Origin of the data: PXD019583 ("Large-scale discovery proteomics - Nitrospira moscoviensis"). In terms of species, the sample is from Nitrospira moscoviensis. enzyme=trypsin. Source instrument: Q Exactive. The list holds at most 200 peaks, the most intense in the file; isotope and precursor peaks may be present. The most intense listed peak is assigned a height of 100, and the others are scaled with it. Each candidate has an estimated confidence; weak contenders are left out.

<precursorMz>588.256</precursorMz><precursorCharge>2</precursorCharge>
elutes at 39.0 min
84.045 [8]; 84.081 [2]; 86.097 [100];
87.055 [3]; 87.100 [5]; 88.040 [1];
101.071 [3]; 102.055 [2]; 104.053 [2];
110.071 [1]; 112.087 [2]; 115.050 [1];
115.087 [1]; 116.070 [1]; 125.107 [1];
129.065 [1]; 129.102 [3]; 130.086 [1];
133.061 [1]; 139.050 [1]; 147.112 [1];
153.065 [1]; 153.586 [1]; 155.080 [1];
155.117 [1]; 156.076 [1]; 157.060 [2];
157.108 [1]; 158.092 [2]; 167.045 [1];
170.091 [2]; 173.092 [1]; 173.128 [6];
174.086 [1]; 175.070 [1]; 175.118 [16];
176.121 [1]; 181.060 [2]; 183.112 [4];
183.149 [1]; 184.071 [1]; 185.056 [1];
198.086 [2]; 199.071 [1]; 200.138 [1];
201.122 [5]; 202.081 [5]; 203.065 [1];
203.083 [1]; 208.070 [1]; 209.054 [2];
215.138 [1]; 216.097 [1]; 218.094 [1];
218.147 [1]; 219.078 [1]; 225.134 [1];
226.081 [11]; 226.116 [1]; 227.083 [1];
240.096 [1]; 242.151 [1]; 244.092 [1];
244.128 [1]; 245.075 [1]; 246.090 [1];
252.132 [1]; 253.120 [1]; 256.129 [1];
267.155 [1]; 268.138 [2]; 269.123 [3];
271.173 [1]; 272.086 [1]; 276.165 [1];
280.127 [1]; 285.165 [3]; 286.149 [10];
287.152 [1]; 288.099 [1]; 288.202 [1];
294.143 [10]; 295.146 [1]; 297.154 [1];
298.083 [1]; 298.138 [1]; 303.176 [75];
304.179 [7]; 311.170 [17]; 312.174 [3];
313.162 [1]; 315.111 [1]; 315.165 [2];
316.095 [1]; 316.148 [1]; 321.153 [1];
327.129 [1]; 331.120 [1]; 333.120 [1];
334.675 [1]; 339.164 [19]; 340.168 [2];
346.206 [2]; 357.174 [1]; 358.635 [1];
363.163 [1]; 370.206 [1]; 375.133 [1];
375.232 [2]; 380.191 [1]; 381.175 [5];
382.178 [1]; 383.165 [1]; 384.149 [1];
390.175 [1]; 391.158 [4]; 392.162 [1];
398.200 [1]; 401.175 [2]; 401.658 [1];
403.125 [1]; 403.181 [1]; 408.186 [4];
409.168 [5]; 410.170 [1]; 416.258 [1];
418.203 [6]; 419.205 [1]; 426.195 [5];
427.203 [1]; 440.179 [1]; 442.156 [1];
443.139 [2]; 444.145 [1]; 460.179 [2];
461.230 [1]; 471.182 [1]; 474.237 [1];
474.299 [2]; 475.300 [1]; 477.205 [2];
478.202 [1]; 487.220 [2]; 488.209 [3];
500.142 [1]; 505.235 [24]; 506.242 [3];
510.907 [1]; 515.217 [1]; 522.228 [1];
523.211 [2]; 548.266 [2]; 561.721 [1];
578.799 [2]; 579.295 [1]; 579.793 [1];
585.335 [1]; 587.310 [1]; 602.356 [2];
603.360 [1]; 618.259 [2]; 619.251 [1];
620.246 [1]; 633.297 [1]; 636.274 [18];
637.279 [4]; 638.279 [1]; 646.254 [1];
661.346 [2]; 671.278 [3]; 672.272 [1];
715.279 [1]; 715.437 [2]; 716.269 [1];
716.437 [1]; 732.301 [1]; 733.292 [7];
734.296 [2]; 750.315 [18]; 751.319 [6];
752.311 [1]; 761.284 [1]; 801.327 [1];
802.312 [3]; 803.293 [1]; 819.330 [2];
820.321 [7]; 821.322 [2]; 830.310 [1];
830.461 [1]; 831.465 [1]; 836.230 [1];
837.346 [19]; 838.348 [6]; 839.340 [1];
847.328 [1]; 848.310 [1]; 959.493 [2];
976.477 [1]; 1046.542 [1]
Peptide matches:
#1 (pyro)-QNLSNMSDQR [0.99]
PTMs: cyclisation to pyroglutamate on the N-terminus
Calculated mass: 1174.5037 Da
Explained intensity: 78%
From protein: Uncharacterized protein (NITMOv2_3924, A0A0K2GHH2)
Location: 76-85
Organism: Nitrospira moscoviensis
Order not fixed by the main ion series: Q1-N2
Assignments:
  175.118 y(1)+
  303.176 y(2)+
  418.203 y(3)+
  505.235 y(4)+
  636.274 y(5)+
  750.315 y(6)+
  837.346 y(7)+
  226.081 b(2)+
  339.164 b(3)+
  426.195 b(4)+
  671.278 b(6)+
  157.108 y(1)-H2O+
  158.092 y(1)-NH3+
  285.165 y(2)-H2O+
  286.149 y(2)-NH3+
  401.175 y(3)-NH3+
  487.220 y(4)-H2O+
  488.209 y(4)-NH3+
  618.259 y(5)-H2O+
  619.251 y(5)-NH3+
  732.301 y(6)-H2O+
  733.292 y(6)-NH3+
  819.330 y(7)-H2O+
  820.321 y(7)-NH3+
  208.070 b(2)-H2O+
  209.054 b(2)-NH3+
  321.153 b(3)-H2O+
  408.186 b(4)-H2O+
  409.168 b(4)-NH3+
  522.228 b(5)-H2O+
  523.211 b(5)-NH3+
  84.045 a(1)+
  198.086 a(2)+
  311.170 a(3)+
  398.200 a(4)+
  173.128 int. LS-CO
  174.086 int. SN-CO
  175.070 int. SD-CO
  183.112 int. LS-H2O
  184.071 int. SN-H2O
  185.056 int. SD-H2O
  201.122 int. LS
  202.081 int. SN
  203.065 int. SD
  216.097 int. DQ-CO
  218.094 int. NM-CO
  219.078 int. MS
  244.092 int. DQ
  246.090 int. NM
  297.154 int. NLS-H2O
  315.111 int. SNM-H2O
  315.165 int. NLS
  331.120 int. SDQ
  333.120 int. SNM
  86.097 immonium L/I
  87.055 immonium N
  88.040 immonium D
  101.071 immonium Q
  104.053 immonium M
  112.087 immonium R-NH3
  87.100 immonium L/I isotope
  176.121 y(1)+ isotope
  203.083 int. SN isotope
  227.083 b(2)+ isotope
  287.152 y(2)-NH3+ isotope
  304.179 y(2)+ isotope
  312.174 a(3)+ isotope
  340.168 b(3)+ isotope
  410.170 b(4)-NH3+ isotope
  419.205 y(3)+ isotope
  427.203 b(4)+ isotope
  506.242 y(4)+ isotope
  637.279 y(5)+ isotope
  638.279 y(5)+ 2nd isotope
  734.296 y(6)-NH3+ isotope
  751.319 y(6)+ isotope
  821.322 y(7)-NH3+ isotope
  838.348 y(7)+ isotope